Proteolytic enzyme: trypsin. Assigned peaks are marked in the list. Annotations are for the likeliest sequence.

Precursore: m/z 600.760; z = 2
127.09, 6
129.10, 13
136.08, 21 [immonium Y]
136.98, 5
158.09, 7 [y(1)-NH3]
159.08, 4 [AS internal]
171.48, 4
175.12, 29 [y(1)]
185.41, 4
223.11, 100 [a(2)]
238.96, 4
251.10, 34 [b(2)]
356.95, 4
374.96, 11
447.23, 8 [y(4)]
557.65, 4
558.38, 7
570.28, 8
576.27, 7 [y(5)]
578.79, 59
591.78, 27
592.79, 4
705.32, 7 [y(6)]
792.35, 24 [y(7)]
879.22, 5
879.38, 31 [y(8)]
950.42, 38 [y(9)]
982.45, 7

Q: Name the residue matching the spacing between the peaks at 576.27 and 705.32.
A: With a residue mass of 129.04, glutamate (E) matches the gap of 129.05.

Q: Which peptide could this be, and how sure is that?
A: SYASSEENTGR, 99%